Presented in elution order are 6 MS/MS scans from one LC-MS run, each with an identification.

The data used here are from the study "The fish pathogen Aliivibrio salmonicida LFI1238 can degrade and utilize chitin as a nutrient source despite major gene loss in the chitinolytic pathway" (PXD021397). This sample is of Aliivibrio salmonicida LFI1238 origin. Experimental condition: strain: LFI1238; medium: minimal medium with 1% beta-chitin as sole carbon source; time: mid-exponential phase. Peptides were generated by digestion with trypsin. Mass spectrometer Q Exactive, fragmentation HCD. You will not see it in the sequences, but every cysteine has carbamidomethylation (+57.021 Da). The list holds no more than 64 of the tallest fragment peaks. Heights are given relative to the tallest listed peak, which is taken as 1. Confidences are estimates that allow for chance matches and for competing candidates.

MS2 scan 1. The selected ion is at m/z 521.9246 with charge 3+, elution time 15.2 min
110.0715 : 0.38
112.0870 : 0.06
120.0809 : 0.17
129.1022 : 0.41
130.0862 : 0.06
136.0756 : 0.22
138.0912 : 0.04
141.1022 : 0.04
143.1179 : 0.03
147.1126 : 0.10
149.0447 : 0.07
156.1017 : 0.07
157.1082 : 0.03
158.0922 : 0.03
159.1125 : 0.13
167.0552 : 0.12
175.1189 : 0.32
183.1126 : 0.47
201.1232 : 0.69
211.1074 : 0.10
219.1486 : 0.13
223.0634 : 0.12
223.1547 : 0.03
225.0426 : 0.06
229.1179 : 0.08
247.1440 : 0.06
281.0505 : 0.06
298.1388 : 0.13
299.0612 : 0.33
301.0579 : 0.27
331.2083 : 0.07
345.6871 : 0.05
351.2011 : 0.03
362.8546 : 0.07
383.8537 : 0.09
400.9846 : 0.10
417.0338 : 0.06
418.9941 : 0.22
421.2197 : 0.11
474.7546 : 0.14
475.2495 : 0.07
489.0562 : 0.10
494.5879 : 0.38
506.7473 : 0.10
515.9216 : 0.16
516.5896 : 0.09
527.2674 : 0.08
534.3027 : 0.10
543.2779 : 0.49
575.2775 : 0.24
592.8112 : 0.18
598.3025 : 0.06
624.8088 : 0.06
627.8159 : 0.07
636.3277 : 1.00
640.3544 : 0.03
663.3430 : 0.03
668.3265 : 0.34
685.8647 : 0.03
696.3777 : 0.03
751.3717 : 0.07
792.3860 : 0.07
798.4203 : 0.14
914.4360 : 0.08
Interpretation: EVSVHREEIYM[Oxidation]R (confident, 99%)
Modifications: oxidation on M11
Calculated mass: 1562.7511 Da
Precursor neutral mass: 1562.752 Da
What each peak is:
immonium H	110.0715
immonium R-NH3	112.0870
immonium Y	136.0756
y1-H2O	157.1082
y1-NH3	158.0922
y1	175.1189
a2	201.1232
b2-H2O	211.1074
b2	229.1179
b3-H2O	298.1388
b6-H2O 2+	345.6871
y3-CH4SO	421.2197
y7 2+	506.7473
parent-H2O 3+	515.9216
y4-CH4SO	534.3027
y8-CH4SO 2+	543.2779
y8 2+	575.2775
y9-CH4SO 2+	592.8112
y4	598.3025
y9 2+	624.8088
y10-CH4SO 2+	636.3277
y5-CH4SO	663.3430
y10 2+	668.3265
y6-CH4SO	792.3860

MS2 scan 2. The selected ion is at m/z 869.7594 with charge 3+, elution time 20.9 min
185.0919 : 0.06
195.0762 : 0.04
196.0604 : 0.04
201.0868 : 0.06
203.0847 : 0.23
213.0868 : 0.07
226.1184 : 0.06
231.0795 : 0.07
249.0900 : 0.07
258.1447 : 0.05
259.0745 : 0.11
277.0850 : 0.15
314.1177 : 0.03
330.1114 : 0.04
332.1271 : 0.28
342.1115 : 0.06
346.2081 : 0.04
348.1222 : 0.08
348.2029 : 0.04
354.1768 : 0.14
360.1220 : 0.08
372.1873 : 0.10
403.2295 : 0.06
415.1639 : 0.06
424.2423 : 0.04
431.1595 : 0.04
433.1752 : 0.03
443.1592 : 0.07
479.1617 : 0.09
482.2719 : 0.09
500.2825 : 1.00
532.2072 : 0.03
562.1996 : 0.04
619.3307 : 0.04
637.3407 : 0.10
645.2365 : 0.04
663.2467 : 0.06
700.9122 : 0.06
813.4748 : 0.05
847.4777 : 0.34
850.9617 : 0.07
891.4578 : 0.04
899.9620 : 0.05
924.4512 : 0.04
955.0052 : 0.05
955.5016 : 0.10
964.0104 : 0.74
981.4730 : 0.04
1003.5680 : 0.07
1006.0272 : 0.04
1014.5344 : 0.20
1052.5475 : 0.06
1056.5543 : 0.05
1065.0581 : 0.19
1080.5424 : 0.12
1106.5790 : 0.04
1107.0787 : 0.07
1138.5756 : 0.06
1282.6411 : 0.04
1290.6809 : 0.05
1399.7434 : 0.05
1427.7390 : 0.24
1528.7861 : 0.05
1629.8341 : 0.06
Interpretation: MAEM[Oxidation]TTPENADRLQGVPLHPGAQK (confident, 99%)
Modifications: oxidation on M4
Calculated mass: 2606.2581 Da
Precursor neutral mass: 2606.256 Da
What each peak is:
internal AE	201.0868
b2	203.0847
internal PGA	226.1184
internal M[Oxidation]T-H2O	231.0795
internal M[Oxidation]T	249.0900
y2-NH3	258.1447
internal EM[Oxidation]-H2O	259.0745
internal EM[Oxidation]	277.0850
b3-H2O	314.1177
internal AEM[Oxidation]-H2O	330.1114
b3	332.1271
y3	346.2081
internal AEM[Oxidation]	348.1222
internal PLH	348.2029
internal PGAQ	354.1768
y4	403.2295
b4-CH4SO	415.1639
y8 2+	424.2423
b4	479.1617
y5	500.2825
b5-H2O	562.1996
y6	637.3407
b6-H2O	663.2467
y13 2+	700.9122
y8	847.4777
y16 2+	850.9617
y18-H2O 2+	955.0052
y18-NH3 2+	955.5016
y18 2+	964.0104
y10	1003.5680
y19-NH3 2+	1006.0272
y19 2+	1014.5344
y20 2+	1065.0581
y21-CH4SO 2+	1106.5790
y21-CH4SO 2+ M+1	1107.0787
y21 2+	1138.5756

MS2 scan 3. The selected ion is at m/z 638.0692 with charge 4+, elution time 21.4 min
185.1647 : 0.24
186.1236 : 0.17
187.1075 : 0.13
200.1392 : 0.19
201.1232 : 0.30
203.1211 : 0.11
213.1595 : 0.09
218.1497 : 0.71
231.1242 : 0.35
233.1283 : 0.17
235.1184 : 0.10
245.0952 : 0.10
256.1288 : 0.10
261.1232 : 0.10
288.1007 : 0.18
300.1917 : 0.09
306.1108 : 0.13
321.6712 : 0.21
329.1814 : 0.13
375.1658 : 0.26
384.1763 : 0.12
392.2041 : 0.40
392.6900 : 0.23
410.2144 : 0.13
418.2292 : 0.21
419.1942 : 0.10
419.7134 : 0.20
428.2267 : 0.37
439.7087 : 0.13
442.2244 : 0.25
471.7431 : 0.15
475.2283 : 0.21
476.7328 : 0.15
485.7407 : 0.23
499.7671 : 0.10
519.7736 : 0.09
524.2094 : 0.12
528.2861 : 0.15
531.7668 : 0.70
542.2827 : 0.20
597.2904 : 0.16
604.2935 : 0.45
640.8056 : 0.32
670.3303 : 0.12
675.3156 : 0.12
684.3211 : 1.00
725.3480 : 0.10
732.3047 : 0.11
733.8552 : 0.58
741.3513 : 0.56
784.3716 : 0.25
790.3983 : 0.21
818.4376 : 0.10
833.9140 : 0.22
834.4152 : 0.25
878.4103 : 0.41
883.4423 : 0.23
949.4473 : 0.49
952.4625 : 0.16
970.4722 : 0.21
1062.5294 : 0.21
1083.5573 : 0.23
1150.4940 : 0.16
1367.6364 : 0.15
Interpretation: SGKHPYNVSLVSSMIAHHGEAEAK (confident, 99%)
Modifications: none
Calculated mass: 2548.2493 Da
Precursor neutral mass: 2548.248 Da
What each peak is:
internal LV-CO	185.1647
internal GK	186.1236
internal VS	187.1075
y2-H2O	200.1392
y2-NH3	201.1232
internal LV	213.1595
y2	218.1497
internal PY-CO	233.1283
internal HP	235.1184
b3-NH3	256.1288
internal PY	261.1232
internal SSM-H2O	288.1007
internal VSL	300.1917
internal SSM	306.1108
y3-H2O	329.1814
internal PYN	375.1658
b7-NH3 2+	384.1763
b4-H2O	392.2041
b7 2+	392.6900
b4	410.2144
y4	418.2292
internal SSMI	419.1942
y8 2+	439.7087
b8 2+	442.2244
y9 2+	475.2283
b9-H2O 2+	476.7328
b9 2+	485.7407
y10 2+	531.7668
b10 2+	542.2827
y11 2+	597.2904
y6	604.2935
y12 2+	640.8056
b6	670.3303
y13-H2O 2+	675.3156
y13 2+	684.3211
y14-NH3 2+	725.3480
y14 2+	733.8552
y7	741.3513
b7	784.3716
y15 2+	790.3983
y16 2+	833.9140
y16 2+ M+1	834.4152
y8	878.4103
b8	883.4423
y9	949.4473
b9-H2O	952.4625
b9	970.4722
y10	1062.5294
b10	1083.5573
y13	1367.6364

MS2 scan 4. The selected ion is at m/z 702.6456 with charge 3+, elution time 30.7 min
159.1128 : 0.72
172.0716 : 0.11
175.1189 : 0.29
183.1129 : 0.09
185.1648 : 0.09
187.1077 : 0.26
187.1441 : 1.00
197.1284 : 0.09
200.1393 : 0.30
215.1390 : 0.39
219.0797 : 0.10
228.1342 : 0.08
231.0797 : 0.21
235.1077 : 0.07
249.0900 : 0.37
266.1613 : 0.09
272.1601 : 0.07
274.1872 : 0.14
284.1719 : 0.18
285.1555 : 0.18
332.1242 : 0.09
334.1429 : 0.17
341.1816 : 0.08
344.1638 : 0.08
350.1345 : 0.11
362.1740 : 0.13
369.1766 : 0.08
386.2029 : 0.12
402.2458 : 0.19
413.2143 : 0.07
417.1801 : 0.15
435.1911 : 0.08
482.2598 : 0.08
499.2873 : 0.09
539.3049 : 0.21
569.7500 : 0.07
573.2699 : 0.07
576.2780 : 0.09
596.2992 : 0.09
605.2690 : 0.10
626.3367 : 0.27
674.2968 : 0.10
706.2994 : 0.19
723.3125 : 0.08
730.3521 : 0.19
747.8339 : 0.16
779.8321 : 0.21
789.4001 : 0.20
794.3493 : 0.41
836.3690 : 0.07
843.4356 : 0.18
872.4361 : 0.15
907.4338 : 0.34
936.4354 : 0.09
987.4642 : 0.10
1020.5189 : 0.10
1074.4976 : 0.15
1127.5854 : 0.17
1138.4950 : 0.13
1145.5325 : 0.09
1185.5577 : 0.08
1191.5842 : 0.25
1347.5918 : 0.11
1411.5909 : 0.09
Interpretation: SVM[Oxidation]TLFSDASDM[Oxidation]YSHQVR (confident, 99%)
Modifications: oxidation on M3 and oxidation on M12
Calculated mass: 2104.9194 Da
Precursor neutral mass: 2104.915 Da
What each peak is:
a2	159.1128
y1	175.1189
b2	187.1077
y2	274.1872
internal FSD-H2O	332.1242
b3	334.1429
internal M[Oxidation]TL-H2O	344.1638
internal FSD	350.1345
internal M[Oxidation]TL	362.1740
y6-H2O 2+	386.2029
y3	402.2458
b4-H2O	417.1801
b4	435.1911
y4	539.3049
y9 2+	569.7500
y10-CH4SO 2+	573.2699
y10 2+	605.2690
y5	626.3367
y12-CH4SO 2+	674.2968
y12 2+	706.2994
y13-CH4SO 2+	747.8339
y13 2+	779.8321
y6	789.4001
y14 2+	836.3690
y7-CH4SO	872.4361
y7	936.4354
y8-CH4SO	987.4642
y9-CH4SO	1074.4976
y9	1138.4950
y10-CH4SO	1145.5325
y12-CH4SO	1347.5918
y12	1411.5909
Looks chimeric with: TLGNLIAM[Oxidation]YEHK (2+, m/z 703.36): b2 215.1390, b3 272.1601, y2 284.1719, y3 413.2143, b5 499.2873, y4 576.2780, y5 723.3125, y6 794.3493, y7 907.4338, y8 1020.5189, y10 1191.5842

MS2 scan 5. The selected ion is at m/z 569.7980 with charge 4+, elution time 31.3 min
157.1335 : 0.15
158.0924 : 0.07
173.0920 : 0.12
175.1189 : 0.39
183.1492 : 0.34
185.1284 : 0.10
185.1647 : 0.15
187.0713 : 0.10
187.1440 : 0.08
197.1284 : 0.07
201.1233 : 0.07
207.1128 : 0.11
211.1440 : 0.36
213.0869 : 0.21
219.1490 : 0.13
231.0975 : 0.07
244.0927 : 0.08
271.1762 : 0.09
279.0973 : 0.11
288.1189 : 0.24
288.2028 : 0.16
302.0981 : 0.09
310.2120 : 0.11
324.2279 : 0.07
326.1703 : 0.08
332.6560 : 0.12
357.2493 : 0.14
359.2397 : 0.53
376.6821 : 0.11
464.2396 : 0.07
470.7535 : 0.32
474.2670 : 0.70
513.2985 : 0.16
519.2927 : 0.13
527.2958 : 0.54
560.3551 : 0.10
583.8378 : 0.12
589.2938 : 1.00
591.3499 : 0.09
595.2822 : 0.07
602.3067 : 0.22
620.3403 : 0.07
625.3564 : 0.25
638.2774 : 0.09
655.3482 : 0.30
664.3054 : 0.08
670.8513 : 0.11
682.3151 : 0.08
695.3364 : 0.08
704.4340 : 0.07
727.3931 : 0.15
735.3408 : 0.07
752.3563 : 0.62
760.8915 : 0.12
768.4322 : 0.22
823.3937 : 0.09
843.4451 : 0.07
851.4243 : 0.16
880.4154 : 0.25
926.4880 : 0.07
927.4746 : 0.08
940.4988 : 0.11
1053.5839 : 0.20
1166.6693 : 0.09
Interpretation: IPIVHLHGGEITEGAYDDAIR (confident, 99%)
Modifications: none
Calculated mass: 2275.1597 Da
Precursor neutral mass: 2275.163 Da
What each peak is:
internal AI-CO	157.1335
y1-NH3	158.0924
y1	175.1189
a2	183.1492
internal AI	185.1284
internal GE	187.0713
b2	211.1440
internal TE-H2O	213.0869
internal TE	231.0975
internal GGE	244.0927
y2-NH3	271.1762
internal YD	279.0973
internal TEG	288.1189
y2	288.2028
internal DDA	302.0981
internal PIV	310.2120
b3	324.2279
y3	359.2397
y6 2+	376.6821
y4	474.2670
b10 2+	527.2958
b5	560.3551
b11 2+	583.8378
y5	589.2938
b12-H2O 2+	625.3564
b14 2+	727.3931
y6	752.3563
y7	823.3937
y8	880.4154
b10	1053.5839
b11	1166.6693

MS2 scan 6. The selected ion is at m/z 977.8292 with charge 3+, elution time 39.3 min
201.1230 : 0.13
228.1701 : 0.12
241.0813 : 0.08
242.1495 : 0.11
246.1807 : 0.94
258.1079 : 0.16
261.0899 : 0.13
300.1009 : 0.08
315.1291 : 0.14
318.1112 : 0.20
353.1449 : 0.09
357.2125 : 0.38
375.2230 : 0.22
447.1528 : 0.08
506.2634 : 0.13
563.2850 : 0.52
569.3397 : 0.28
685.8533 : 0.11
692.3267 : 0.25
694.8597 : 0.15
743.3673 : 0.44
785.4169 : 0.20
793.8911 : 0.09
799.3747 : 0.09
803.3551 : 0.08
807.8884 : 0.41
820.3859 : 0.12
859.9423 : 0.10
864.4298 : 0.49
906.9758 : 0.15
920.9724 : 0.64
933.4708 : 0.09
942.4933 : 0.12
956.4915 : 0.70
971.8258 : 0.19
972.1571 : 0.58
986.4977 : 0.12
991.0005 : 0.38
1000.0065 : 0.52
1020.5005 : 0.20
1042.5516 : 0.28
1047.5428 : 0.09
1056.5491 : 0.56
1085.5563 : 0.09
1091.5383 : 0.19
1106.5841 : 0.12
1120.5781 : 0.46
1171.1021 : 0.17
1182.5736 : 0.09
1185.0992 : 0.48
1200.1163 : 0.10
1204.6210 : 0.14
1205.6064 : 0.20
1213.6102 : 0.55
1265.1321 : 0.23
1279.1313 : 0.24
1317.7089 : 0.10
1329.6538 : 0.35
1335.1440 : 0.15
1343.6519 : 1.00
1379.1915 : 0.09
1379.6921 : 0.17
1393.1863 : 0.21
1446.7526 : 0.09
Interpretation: RAVIESENSVERDELLASLQEGMEVK (confident, 99%)
Modifications: none
Calculated mass: 2930.4655 Da
Precursor neutral mass: 2930.466 Da
What each peak is:
internal SL	201.1230
y2-H2O	228.1701
internal LQ	242.1495
y2	246.1807
internal QE	258.1079
internal ME	261.0899
internal EGM-H2O	300.1009
internal QEG	315.1291
internal EGM	318.1112
y3-H2O	357.2125
y3	375.2230
internal EGME	447.1528
y4	506.2634
y5	563.2850
b5	569.3397
b12 2+	685.8533
y6	692.3267
b13 2+	743.3673
b7	785.4169
b14-NH3 2+	799.3747
y7-NH3	803.3551
b14 2+	807.8884
y7	820.3859
b15 2+	864.4298
b16 2+	920.9724
y8	933.4708
b17 2+	956.4915
parent-H2O 3+	971.8258
parent-NH3 3+	972.1571
b9	986.4977
b18-H2O 2+	991.0005
b18 2+	1000.0065
y9	1020.5005
b19-H2O 2+	1047.5428
b19 2+	1056.5491
b10	1085.5563
y10	1091.5383
b20 2+	1120.5781
b21 2+	1185.0992
y11	1204.6210
b22 2+	1213.6102
b23 2+	1279.1313
y12	1317.7089
b24-NH3 2+	1335.1440
b24 2+	1343.6519
y25-H2O 2+	1379.1915
y25-H2O 2+ M+1	1379.6921
b25 2+	1393.1863
y13	1446.7526